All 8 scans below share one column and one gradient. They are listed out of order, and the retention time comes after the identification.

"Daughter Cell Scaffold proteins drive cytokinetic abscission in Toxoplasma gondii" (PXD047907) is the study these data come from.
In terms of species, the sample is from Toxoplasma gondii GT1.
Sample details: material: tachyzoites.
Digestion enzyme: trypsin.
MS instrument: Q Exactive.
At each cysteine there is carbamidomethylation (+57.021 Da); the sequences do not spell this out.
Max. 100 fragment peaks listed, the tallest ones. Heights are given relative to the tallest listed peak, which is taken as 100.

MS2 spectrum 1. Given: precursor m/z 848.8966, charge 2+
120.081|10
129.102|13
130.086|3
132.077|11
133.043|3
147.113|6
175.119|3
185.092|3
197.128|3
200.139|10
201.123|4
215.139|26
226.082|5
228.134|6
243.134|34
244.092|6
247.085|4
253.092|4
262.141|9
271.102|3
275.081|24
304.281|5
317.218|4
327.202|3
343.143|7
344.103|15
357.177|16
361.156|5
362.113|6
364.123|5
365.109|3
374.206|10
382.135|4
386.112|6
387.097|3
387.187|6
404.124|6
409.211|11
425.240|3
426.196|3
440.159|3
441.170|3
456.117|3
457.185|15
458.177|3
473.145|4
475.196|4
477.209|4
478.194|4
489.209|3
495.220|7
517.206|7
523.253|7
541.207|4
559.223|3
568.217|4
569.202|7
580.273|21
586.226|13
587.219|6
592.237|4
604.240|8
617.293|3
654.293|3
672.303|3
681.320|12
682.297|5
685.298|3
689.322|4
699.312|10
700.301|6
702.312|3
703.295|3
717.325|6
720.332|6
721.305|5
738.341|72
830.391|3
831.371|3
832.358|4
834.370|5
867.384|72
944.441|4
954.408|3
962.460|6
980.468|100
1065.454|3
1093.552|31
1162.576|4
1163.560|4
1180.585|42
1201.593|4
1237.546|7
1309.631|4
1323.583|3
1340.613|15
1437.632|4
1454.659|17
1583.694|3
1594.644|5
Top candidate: IENCSIIEGTGNFDK
Confidence: 0.99
Peak annotations:
y1 147.11
y2 262.14
y3 409.21
y4 523.25
y5 580.27
y6 681.32
y7 738.34
y8 867.38
y9 980.47
y10 1093.55
y11 1180.59
y12 1340.61
y13 1454.66
y14 1583.69
b2 243.13
b3 357.18
b4 517.21
b5 604.24
b6 717.33
y1-H2O 129.10
y1-NH3 130.09
y7-H2O 720.33
y9-H2O 962.46
y11-H2O 1162.58
y11-NH3 1163.56
y12-NH3 1323.58
y13-NH3 1437.63
b5-H2O 586.23
b5-NH3 587.22
b6-H2O 699.31
b6-NH3 700.30
a2 215.14
a4 489.21
int SI 201.12
int EN-H2O 226.08
int EN 244.09
int NC-CO 247.09
int NC 275.08
int CSI-H2O 343.14
int NCS-H2O 344.10
int CSI 361.16
int NCS 362.11
int ENC-H2O 386.11
int ENC 404.12
int NCSI 475.20
Imm-F 120.08
Imm-C(cam) 133.04
tR = 34.3 min

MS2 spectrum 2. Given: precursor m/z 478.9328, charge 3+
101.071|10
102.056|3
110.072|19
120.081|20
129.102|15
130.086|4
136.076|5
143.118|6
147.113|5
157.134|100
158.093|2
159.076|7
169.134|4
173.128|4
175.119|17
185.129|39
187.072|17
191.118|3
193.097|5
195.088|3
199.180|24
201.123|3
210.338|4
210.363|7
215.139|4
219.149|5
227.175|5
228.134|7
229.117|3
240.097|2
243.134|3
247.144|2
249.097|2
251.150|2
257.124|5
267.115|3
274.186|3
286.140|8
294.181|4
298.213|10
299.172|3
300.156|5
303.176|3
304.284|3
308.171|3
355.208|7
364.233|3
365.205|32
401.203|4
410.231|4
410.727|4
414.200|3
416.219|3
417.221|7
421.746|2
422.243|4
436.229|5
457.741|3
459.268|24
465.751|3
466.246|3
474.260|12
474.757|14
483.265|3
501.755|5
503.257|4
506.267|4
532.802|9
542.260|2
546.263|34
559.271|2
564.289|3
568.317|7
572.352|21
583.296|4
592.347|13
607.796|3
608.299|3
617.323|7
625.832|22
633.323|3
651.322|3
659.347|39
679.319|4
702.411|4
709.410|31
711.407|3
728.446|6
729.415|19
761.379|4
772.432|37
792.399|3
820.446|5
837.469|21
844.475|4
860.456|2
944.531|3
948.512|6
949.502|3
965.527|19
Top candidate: AIDAVQQHLGQVR
Confidence: 0.99
Peak annotations:
y1 175.12
y2 274.19
y4 459.27
y5 572.35
y6 709.41
y6^2 355.21
y7 837.47
y8 965.53
y8^2 483.27
y9^2 532.80
y10^2 568.32
y11^2 625.83
b2 185.13
b3 300.16
y1-NH3 158.09
y7-NH3 820.45
y7-NH3^2 410.73
y8-NH3^2 474.76
y11-NH3^2 617.32
a2 157.13
int DA-CO 159.08
int DA 187.07
int ID-CO 201.12
int VQ 228.13
int ID 229.12
int HL 251.15
int QQ 257.12
int DAV 286.14
int AVQ 299.17
int HLG 308.17
int DAVQ 414.20
int QHLG 436.23
Imm-Q 101.07
Imm-H 110.07
Further peaks fit a co-eluting peptide: ALLIENQR, 2+, precursor 478.78. Ions: b3 298.21, y2 303.18, y3 417.22, y4 546.26, y5 659.35, y6 772.43
tR = 25.5 min

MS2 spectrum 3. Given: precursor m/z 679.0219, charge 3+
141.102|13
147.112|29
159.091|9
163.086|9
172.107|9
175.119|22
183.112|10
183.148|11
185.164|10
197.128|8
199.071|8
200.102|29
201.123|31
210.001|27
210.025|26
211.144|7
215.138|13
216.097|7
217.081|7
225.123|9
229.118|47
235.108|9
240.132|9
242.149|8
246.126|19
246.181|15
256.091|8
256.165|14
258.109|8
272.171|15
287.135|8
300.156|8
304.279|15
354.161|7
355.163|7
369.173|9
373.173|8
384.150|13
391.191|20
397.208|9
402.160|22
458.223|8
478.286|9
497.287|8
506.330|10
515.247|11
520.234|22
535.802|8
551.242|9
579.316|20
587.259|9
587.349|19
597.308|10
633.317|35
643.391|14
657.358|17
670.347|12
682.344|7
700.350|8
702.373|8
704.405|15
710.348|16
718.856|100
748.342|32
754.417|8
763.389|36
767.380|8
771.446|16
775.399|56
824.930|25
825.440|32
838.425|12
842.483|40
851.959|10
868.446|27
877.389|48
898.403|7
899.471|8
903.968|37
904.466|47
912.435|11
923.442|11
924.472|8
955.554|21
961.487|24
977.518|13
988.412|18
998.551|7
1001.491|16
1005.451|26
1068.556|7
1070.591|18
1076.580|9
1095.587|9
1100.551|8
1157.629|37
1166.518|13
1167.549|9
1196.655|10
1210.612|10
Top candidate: LDASVLPLCQFESFRPR
Confidence: 0.99
Peak annotations:
y1 175.12
y2 272.17
y11^2 718.86
y12^2 775.40
y13^2 824.93
y14^2 868.45
y15^2 903.97
y16^2 961.49
b2 229.12
b3 300.16
y11-NH3^2 710.35
b4-H2O 369.17
a2 201.12
int DASV 373.17
y15^2 13C 904.47
tR = 45.8 min

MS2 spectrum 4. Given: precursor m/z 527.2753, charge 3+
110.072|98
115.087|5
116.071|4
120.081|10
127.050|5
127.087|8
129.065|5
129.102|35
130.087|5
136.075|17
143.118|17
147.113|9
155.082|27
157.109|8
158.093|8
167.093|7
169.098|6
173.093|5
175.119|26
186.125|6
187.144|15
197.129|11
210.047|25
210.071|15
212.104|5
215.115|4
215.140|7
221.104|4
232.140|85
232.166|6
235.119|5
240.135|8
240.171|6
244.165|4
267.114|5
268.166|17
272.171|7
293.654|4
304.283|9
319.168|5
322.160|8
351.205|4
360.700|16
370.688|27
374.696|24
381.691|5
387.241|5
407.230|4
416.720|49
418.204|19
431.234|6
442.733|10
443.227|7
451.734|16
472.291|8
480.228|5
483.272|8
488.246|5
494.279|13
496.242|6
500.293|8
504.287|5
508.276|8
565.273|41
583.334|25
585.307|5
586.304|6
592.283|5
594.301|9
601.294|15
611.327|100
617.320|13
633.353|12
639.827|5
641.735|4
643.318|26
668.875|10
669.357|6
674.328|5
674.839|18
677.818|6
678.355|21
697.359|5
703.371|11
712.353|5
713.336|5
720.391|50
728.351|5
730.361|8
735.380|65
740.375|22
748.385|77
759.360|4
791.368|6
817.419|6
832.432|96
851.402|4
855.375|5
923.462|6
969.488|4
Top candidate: RPAASQHPGLFADGR
Confidence: 0.99
Peak annotations:
y1 175.12
y2 232.14
y4 418.20
y5 565.27
y6 678.36
y7 735.38
y8 832.43
y8^2 416.72
y9 969.49
y14^2 712.35
b5 483.27
b6 611.33
b7 748.39
b7^2 374.70
b9^2 451.73
b10^2 508.28
b13^2 674.84
y1-H2O 157.11
y1-NH3 158.09
y2-NH3 215.12
b6-NH3 594.30
b9-H2O^2 442.73
a6 583.33
a7 720.39
int PG-CO 127.09
int PG 155.08
int PA 169.10
int HP 235.12
int PAA 240.14
int PGL 268.17
int PAASQH 592.28
int PGLFAD 601.29
Imm-H 110.07
Imm-F 120.08
tR = 18.7 min

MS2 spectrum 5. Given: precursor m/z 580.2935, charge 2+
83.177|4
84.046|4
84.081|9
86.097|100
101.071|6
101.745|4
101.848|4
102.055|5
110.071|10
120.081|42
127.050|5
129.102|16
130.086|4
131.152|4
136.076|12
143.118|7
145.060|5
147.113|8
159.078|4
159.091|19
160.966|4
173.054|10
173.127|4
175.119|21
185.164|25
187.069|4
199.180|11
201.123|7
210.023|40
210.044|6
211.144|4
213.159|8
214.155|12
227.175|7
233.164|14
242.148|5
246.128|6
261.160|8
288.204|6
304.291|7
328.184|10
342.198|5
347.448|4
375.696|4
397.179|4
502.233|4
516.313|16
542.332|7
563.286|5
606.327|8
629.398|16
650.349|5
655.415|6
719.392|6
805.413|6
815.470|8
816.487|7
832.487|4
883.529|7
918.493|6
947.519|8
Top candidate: GDGDWLEVLR
Confidence: 0.99
Peak annotations:
y1 175.12
y2 288.20
y4 516.31
y5 629.40
y6 815.47
b2 173.05
a2 145.06
Imm-E-H2O 84.05
Imm-L/I 86.10
Imm-E 102.06
Imm-W 159.09
tR = 46.6 min

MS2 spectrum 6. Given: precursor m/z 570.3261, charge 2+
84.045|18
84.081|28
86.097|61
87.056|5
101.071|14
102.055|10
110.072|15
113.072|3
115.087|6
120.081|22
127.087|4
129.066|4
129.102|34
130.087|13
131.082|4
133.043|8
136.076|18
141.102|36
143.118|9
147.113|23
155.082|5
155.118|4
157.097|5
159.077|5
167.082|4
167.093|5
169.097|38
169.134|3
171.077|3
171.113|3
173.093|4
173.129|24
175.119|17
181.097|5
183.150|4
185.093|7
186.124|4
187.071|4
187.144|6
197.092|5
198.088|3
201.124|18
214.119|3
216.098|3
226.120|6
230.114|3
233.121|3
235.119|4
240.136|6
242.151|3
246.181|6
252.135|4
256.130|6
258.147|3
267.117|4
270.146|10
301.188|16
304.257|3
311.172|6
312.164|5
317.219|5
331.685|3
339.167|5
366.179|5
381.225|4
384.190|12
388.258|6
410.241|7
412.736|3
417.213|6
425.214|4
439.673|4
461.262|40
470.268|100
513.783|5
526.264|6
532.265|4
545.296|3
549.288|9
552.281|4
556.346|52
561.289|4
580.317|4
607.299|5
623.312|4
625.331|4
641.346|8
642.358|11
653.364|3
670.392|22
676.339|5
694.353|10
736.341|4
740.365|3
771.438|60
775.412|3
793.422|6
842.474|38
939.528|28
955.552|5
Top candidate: LSPATNPAAAVK
Confidence: 0.99
Peak annotations:
y1 147.11
y2 246.18
y3 317.22
y4 388.26
y6 556.35
y7 670.39
y8 771.44
y9 842.47
y10 939.53
y11^2 513.78
b2 201.12
y1-H2O 129.10
y1-NH3 130.09
y7-NH3 653.36
y9-H2O^2 412.74
y10-H2O^2 461.26
a2 173.13
int PA-CO 141.10
int AV-CO 143.12
int AT-H2O 155.08
int SP-CO 157.10
int SP-H2O 167.08
int PA 169.10
int AV 171.11
int AT 173.09
int SP 185.09
int TN-H2O 198.09
int AAA 214.12
int TN 216.10
int PAA 240.14
int AAV 242.15
int PAT-H2O 252.14
int SPA 256.13
int PAT 270.15
int PAAA 311.17
int PATN 384.19
int PAAAV 410.24
int PATNPA 552.28
Imm-K-NH3 84.08
Imm-L/I 86.10
Imm-N 87.06
tR = 23.7 min

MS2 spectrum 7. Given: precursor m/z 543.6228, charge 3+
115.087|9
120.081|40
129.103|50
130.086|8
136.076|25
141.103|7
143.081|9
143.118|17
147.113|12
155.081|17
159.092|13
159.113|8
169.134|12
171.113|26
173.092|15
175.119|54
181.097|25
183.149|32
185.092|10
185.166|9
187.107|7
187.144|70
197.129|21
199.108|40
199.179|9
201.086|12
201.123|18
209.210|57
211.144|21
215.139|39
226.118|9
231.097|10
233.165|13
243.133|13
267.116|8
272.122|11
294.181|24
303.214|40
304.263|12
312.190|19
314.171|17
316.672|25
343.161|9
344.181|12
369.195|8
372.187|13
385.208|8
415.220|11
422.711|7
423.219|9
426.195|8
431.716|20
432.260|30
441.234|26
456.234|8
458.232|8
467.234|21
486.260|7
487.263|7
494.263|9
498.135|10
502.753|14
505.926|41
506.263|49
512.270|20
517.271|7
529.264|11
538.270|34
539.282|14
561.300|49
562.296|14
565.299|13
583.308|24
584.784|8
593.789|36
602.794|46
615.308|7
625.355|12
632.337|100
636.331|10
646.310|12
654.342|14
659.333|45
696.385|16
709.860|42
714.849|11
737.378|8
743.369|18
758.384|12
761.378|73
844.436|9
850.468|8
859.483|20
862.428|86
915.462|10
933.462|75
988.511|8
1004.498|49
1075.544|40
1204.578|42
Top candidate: LPTIEAAATEAEEKR
Confidence: 0.99
Peak annotations:
y1 175.12
y2 303.21
y3 432.26
y4 561.30
y5 632.34
y5^2 316.67
y6 761.38
y7 862.43
y7^2 431.72
y8 933.46
y8^2 467.23
y9 1004.50
y9^2 502.75
y10 1075.54
y10^2 538.27
y11 1204.58
y11^2 602.79
y12^2 659.33
y13^2 709.86
y14^2 758.38
y14^3 505.93
b2 211.14
b3 312.19
b6 625.36
b7 696.39
y5-NH3 615.31
y6-H2O 743.37
y6-H2O^2 372.19
y7-H2O^2 422.71
y8-H2O 915.46
y8-H2O^2 458.23
y10-H2O^2 529.26
y11-H2O^2 593.79
b3-H2O 294.18
b9-H2O 850.47
a2 183.15
int AA-CO 115.09
int AA 143.08
int AT-H2O 155.08
int PT-CO 171.11
int AT 173.09
int PT-H2O 181.10
int TI-CO 187.14
int TI-H2O 197.13
int PT 199.11
int EA 201.09
int TI 215.14
int TE 231.10
int IE 243.13
int EAA 272.12
int IEA 314.17
int EAAA 343.16
int TIE 344.18
int IEAA 385.21
int TIEA 415.22
int PTIE 441.23
int PTIEA 512.27
int PTIEAA 583.31
y14^3 13C 506.26
tR = 31.6 min

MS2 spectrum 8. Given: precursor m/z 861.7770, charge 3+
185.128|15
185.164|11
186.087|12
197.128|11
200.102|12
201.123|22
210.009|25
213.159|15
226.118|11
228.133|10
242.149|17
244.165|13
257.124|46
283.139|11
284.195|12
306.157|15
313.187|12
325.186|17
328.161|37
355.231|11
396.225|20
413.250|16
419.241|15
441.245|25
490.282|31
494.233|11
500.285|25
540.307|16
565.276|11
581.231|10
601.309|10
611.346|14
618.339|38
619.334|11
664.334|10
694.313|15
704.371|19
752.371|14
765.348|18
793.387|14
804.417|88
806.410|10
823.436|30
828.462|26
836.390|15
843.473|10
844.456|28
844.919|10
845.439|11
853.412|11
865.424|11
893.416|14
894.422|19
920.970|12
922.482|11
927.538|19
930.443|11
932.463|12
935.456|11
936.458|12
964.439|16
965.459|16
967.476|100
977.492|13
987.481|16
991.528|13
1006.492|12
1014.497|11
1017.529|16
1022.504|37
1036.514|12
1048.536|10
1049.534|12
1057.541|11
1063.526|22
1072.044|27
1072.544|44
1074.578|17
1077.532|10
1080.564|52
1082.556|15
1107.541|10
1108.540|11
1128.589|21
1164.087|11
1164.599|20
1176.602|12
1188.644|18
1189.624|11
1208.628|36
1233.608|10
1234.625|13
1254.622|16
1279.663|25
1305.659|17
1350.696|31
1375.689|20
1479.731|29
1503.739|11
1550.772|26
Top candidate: AGQALVALGDHAEAAQLYWQALMR
Confidence: 0.99
Peak annotations:
y2 306.16
y3 419.24
y4 490.28
y5 618.34
y6 804.42
y7 967.48
y8 1080.56
y9 1208.63
y10 1279.66
y11 1350.70
y12 1479.73
y13 1550.77
y16^2 930.44
y18^2 1022.50
y19^2 1072.04
y20^2 1128.59
y21^2 1164.09
b3 257.12
b4 328.16
b5 441.25
b6 540.31
b7 611.35
b13 1233.61
b15 1375.69
b16 1503.74
b16^2 752.37
y5-NH3 601.31
y8-NH3 1063.53
y15-NH3^2 893.42
a5 413.25
int AL 185.13
int LV-CO 185.16
int GQ 186.09
int QA 200.10
int LV 213.16
int QL 242.15
int ALV 284.20
int QAL 313.19
int ALVA 355.23
y19^2 13C 1072.54
y21^2 13C 1164.60
tR = 51.7 min